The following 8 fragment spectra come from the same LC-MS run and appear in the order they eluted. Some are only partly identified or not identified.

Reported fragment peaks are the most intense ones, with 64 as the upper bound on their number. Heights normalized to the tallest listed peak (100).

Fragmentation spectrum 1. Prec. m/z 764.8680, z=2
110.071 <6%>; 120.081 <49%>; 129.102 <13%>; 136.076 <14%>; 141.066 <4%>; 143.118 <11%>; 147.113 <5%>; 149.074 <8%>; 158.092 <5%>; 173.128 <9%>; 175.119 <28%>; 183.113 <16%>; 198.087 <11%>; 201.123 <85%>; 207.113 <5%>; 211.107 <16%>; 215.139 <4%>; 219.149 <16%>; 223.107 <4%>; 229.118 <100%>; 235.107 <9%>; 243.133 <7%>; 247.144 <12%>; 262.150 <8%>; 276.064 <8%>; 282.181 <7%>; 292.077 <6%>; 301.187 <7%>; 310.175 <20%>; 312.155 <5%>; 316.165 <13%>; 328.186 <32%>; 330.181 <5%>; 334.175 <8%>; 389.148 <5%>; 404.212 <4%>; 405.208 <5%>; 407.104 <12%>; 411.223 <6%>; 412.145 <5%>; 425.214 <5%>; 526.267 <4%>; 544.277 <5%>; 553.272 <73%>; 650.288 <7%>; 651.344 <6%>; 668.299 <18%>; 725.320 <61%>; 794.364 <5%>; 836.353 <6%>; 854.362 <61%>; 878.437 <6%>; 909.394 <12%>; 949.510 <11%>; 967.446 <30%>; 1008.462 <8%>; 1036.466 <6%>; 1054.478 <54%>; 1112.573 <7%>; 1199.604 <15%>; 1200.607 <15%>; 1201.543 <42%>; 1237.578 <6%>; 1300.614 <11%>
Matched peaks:
y1 +R: 175.119
y2 +S: 262.150
y3 +Y: 425.214
y5 +GA: 553.272
y6 +N[Deamidated]: 668.299
y7 +G: 725.320
y8 +E: 854.362
y9 +I: 967.446
y10 +S: 1054.478
y11 +F: 1201.543
y12 +V: 1300.614
b2 +EV: 229.118
b3 +V: 328.186
y1-17: 158.092
y6-18: 650.288
y8-18: 836.353
y10-18: 1036.466
b2-18: 211.107
b3-18: 310.175
b5-18: 544.277
a2: 201.123
int. FS-28: 207.113
int. IE-28: 215.139
int. VF-28: 219.149
int. FS: 235.107
int. IE: 243.133
int. VF: 247.144
int. VFS-18: 316.165
int. VFS: 334.175
imm. F: 120.081
imm. Y: 136.076
Sequence: EVVFSIEGN[Deamidated]GAYSR - 99%
Monoisotopic mass: 1527.7205 Da | Precursor mass error: +0.6 ppm | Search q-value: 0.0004 | Taxon: Acetivibrio thermocellus

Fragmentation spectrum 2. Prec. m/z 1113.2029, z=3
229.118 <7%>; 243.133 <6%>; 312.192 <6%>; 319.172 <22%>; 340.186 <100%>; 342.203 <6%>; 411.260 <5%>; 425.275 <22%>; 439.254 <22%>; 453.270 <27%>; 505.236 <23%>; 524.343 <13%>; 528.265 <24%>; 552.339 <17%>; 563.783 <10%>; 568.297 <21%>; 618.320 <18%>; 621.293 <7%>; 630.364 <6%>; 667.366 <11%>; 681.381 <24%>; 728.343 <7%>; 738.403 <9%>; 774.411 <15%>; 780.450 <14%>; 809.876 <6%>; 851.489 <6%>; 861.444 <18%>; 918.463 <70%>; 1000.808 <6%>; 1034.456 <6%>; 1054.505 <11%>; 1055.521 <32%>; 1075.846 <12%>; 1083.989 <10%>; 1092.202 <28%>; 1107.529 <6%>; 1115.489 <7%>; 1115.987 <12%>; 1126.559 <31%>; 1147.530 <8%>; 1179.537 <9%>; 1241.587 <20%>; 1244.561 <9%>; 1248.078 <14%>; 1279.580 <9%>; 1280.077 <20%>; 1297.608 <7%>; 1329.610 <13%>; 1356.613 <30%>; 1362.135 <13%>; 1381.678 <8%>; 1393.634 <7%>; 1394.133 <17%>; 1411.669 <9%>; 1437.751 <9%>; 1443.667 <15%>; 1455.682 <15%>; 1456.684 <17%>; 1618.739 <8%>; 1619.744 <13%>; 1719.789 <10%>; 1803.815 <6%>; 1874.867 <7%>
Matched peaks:
y3 +SGR: 319.172
y5 +GE: 505.236
y6 +L: 618.320
y8 +GV: 774.411
y9 +S: 861.444
y10 +G: 918.463
y11 +H: 1055.521
y11(2+): 528.265
y12 +A: 1126.559
y12(2+): 563.783
y13 +D: 1241.587
y13(2+): 621.293
y14 +D: 1356.613
y15 +V: 1455.682
y15(2+): 728.343
y16 +Y: 1618.739
y16(2+): 809.876
y17 +T: 1719.789
b3 +LPE: 340.186
b4 +I: 453.270
b5 +V: 552.339
b6 +E: 681.381
a3: 312.192
a4: 425.275
a5: 524.343
int. VE: 229.118
int. EI: 243.133
int. EIV: 342.203
int. PEIV: 439.254
int. PEIVE: 568.297
y15 13C: 1456.684
y16 13C: 1619.744
Sequence: LPEIVELAEKYEAMTYVDDAHGSGVLGESGR selected as M+2 - 90%
Monoisotopic mass: 3334.6027 Da | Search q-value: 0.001 | Taxon: Tepidimicrobium xylanilyticum

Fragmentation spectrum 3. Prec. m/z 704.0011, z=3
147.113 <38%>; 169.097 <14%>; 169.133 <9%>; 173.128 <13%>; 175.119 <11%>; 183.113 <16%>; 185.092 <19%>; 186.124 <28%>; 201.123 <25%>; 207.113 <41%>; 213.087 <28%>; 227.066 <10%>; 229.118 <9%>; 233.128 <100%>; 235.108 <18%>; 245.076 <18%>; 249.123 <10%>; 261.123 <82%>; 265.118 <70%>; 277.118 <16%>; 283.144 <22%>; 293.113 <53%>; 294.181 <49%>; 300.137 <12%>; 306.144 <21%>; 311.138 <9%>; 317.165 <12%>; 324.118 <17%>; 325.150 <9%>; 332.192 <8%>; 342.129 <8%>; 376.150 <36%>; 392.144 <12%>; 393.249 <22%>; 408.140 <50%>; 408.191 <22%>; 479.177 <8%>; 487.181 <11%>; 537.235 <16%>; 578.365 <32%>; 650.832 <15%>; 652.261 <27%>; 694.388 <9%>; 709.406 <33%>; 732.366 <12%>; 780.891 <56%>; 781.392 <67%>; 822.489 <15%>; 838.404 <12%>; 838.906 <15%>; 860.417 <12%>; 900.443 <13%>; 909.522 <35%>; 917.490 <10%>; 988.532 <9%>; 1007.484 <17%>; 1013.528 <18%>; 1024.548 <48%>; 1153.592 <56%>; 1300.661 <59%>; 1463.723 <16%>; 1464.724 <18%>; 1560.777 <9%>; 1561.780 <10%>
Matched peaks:
y1 +K: 147.113
y2 +F: 294.181
y3 +V: 393.249
y4 +K[Carbamidomethyl]: 578.365
y5 +M: 709.406
y6 +L: 822.489
y7 +S: 909.522
y8 +D: 1024.548
y9 +E: 1153.592
y10 +F: 1300.661
y10(2+): 650.832
y11 +Y: 1463.723
y11(2+): 732.366
y12 +P: 1560.777
y12(2+): 780.891
y13(2+) +D: 838.404
b3 +AAY: 306.144
int. EDP-18: 324.118
int. EDP: 342.129
int. DPY: 376.150
int. FED: 392.144
int. YED: 408.140
int. PYF: 408.191
int. AYED: 479.177
int. PYFE: 537.235
int. PYFED: 652.261
y12(2+) 13C: 781.392
y13(2+) 13C: 838.906
y11 13C: 1464.724
y12 13C: 1561.780
Sequence: AAYEDPYFEDSLMK[Carbamidomethyl]VFK - 90%
Monoisotopic mass: 2108.9765 Da | Precursor mass error: +2.4 ppm | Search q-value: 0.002 | Taxon: Acetivibrio thermocellus

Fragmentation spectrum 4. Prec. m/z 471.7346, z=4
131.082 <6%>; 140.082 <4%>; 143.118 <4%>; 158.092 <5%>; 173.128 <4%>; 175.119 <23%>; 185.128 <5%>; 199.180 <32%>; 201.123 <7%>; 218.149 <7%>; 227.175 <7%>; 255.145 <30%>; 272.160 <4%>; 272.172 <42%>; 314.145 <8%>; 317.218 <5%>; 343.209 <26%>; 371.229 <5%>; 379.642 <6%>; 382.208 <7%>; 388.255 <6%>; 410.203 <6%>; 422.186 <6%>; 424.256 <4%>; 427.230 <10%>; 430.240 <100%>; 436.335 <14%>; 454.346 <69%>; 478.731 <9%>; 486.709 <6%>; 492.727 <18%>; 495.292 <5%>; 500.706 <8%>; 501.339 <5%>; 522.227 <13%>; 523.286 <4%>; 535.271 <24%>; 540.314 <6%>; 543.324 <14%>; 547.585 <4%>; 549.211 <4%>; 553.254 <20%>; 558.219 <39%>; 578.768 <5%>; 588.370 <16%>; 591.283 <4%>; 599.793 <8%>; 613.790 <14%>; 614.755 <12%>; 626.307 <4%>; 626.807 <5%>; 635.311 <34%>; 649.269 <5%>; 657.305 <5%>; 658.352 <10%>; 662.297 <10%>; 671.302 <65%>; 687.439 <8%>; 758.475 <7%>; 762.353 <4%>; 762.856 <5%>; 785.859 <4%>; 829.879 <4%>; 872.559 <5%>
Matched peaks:
y1 +R: 175.119
y2 +P: 272.172
y3 +A: 343.209
y4 +S: 430.240
y5 +I: 543.324
y6 +D: 658.352
y15(2+): 785.859
b2 +LI: 227.175
b4 +SG: 371.229
y1-17: 158.092
y2-17: 255.145
a2: 199.180
int. ISA: 272.160
Sequence: LISGSFGGINLEDISAPR with a calcium ion in place of two protons (+37.947 Da); the site is not settled - 75%; alternatively LLSGSFGGINLEDISAPR and a calcium ion in place of two protons (+37.947 Da), position not fixed by the fragments - 10%
The sequence fits with Ile and with Leu.

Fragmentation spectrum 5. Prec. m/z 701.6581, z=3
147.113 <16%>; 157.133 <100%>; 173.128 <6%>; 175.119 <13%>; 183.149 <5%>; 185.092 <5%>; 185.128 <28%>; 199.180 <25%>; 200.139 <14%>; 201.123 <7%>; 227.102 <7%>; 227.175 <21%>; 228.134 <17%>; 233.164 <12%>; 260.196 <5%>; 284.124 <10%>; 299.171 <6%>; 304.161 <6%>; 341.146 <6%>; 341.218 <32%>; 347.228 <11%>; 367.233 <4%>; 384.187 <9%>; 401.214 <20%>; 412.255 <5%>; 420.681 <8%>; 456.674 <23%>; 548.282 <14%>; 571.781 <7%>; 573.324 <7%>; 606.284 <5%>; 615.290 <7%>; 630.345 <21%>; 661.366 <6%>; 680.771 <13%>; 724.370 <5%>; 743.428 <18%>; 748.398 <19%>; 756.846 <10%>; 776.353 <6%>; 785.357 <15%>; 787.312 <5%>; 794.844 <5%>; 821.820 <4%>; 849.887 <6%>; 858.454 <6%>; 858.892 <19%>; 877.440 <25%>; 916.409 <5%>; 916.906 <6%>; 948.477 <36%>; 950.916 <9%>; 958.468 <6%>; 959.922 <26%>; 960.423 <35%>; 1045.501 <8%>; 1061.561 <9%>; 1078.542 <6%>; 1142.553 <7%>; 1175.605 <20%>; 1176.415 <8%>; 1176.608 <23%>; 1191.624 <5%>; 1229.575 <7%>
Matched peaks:
y1 +K: 147.113
y2 +I: 260.196
y3 +S: 347.228
y5 +PE: 573.324
y6 +G: 630.345
y7 +I: 743.428
y8 +D: 858.454
y10 +GY: 1078.542
y11 +I: 1191.624
y14(2+) +PAD[Cation:Ca]: 756.846
y15(2+) +G: 785.357
y16(2+) +F: 858.892
y17(2+) +D: 916.409
y18(2+) +S: 959.922
b2 +AI: 185.128
y15-18(2+): 776.353
y16-18(2+): 849.887
y18-18(2+): 950.916
a2: 157.133
int. GPE: 284.124
y17(2+) 13C: 916.906
y18(2+) 13C: 960.423
Sequence: AISDFGPADIGYDIGPESIK and a calcium ion in place of two protons (+37.947 Da), position not fixed by the fragments - 90%
Taxon: Coprothermobacter proteolyticus

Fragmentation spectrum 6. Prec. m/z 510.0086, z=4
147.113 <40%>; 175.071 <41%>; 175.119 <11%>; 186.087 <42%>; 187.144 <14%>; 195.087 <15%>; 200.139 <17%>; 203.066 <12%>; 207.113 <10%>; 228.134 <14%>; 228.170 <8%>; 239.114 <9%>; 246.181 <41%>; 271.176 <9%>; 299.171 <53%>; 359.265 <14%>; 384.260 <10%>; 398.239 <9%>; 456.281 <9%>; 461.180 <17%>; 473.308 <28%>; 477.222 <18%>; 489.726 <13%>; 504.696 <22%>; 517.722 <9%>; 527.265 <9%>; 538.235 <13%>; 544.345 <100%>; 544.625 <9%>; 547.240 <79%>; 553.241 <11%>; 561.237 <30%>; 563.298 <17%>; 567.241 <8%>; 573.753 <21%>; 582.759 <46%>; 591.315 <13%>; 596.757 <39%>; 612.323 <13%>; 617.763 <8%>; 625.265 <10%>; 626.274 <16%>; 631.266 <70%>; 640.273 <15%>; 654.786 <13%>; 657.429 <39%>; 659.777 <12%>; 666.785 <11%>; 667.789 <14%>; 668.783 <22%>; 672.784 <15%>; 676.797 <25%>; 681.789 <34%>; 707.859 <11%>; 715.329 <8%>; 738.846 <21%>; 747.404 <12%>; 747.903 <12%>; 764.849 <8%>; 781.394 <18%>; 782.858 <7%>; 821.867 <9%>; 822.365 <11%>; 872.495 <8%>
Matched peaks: none
Sequence: unidentified

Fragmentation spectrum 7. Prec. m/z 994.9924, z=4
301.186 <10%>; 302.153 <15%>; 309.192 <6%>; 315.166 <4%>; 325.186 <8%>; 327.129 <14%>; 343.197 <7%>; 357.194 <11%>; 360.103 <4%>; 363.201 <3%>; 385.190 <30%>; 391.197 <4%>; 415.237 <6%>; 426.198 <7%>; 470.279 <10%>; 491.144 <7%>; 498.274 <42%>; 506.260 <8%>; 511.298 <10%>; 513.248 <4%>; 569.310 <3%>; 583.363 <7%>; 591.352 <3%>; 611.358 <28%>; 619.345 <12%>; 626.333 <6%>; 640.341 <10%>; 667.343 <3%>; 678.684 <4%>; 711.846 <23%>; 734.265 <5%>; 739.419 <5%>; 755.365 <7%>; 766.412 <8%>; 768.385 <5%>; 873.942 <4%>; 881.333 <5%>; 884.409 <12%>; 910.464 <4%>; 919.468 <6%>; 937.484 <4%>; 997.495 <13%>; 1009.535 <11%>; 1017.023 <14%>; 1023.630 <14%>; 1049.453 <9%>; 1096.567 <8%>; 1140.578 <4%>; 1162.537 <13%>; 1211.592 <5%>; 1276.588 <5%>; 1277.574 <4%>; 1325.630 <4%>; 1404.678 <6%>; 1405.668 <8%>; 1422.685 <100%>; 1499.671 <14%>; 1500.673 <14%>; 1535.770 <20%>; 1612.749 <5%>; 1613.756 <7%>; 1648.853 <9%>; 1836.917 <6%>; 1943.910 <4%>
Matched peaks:
y4: 511.298
y5 +E: 640.341
y6 +D: 755.365
y7 +E: 884.409
y8 +I: 997.495
y9 +V: 1096.567
y10 +D: 1211.592
y11 +N: 1325.630
y12 +P: 1422.685
y12(2+): 711.846
y13 +I: 1535.770
y13(2+): 768.385
y14 +I: 1648.853
y16 +GM: 1836.917
y18(2+) +PV: 1017.023
b3 +DKV: 343.197
b4 +Y: 506.260
b5 +I: 619.345
b6 +F: 766.412
b8 +SG: 910.464
b9 +V: 1009.535
b10 +M: 1140.578
b13 +EDD: 1499.671
b14 +I: 1612.749
y12-18: 1404.678
y12-17: 1405.668
b3-18: 325.186
a5: 591.352
int. GMI: 302.153
int. PND: 327.129
int. EDD: 360.103
int. PVGM: 385.190
int. FSGV: 391.197
int. GMII: 415.237
int. PNDV: 426.198
int. MEDD: 491.144
int. PVGMI: 498.274
int. PVGMII: 611.358
b13 13C: 1500.673
b14 13C: 1613.756
Sequence: DKVYIFSGVMEDDITTGAPVGMIIPNDVIEDEHINK selected as M+2 - 99%
Monoisotopic mass: 3973.9329 Da | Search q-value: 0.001 | Taxon: Acetivibrio thermocellus

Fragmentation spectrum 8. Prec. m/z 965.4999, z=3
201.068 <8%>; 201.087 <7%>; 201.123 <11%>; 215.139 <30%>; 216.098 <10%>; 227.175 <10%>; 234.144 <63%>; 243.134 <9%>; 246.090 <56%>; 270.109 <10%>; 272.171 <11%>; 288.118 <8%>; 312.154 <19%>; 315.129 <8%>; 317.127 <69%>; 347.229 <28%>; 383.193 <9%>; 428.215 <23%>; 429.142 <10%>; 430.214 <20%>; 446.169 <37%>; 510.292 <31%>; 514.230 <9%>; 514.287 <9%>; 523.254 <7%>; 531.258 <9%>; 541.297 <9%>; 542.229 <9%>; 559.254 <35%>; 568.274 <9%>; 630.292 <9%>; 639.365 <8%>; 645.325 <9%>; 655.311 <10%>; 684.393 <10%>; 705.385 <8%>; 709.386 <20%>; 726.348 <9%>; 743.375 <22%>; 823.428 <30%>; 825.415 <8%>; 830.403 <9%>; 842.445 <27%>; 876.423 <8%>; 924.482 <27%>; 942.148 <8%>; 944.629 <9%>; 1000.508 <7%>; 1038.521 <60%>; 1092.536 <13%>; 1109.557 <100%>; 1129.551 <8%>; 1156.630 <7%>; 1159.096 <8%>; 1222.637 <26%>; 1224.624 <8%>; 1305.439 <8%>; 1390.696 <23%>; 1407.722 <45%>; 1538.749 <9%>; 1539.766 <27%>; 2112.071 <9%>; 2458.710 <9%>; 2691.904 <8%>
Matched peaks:
y2 +SK: 234.144
y3 +I: 347.229
y4 +Y: 510.292
y6 +AQ: 709.386
y7 +N: 823.428
y8 +T: 924.482
y9 +N: 1038.521
y10 +A: 1109.557
y11 +I: 1222.637
y13 +GQ: 1407.722
y14 +M: 1538.749
b2 +MN: 246.090
b3 +A: 317.127
b4 +E: 446.169
b5 +I: 559.254
b7 +LA: 743.375
b8 +V: 842.445
b10 +GT: 1000.508
b11 +E: 1129.551
y10-17: 1092.536
y13-17: 1390.696
b4-17: 429.142
b5-17: 542.229
b6-17: 655.311
b7-17: 726.348
b8-17: 825.415
b12-18: 1224.624
a5: 531.258
int. AE: 201.087
int. IS: 201.123
int. EI-28: 215.139
int. NT: 216.098
int. IL: 227.175
int. EI: 243.134
int. GTE-18: 270.109
int. GTE: 288.118
int. NAE: 315.129
int. NAEI: 428.215
int. LMGQ: 430.214
y14 13C: 1539.766
Sequence: MNAEILAVGTELLMGQIANTNAQYISK selected as M+1 - 98%
Monoisotopic mass: 2892.4725 Da | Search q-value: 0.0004 | Taxon: Acetivibrio thermocellus

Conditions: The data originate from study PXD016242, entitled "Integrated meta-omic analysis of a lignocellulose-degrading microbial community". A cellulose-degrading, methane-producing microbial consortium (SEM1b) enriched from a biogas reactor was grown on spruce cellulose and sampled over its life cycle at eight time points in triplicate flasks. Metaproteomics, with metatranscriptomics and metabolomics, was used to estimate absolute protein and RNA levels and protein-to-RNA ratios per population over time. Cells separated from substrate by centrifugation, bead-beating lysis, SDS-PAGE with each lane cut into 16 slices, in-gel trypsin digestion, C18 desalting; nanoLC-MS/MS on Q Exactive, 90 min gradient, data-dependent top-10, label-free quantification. Conditions of this sample: organism: SEM1b microbial consortium (Ruminiclostridium thermocellum, Coprothermobacter proteolyticus, Methanothermobacter thermautotrophicus and others); material: cells from culture; medium: spruce cellulose medium; time: 13 h. Digestion protease: trypsin. Data were collected with HCD fragmentation on Q Exactive.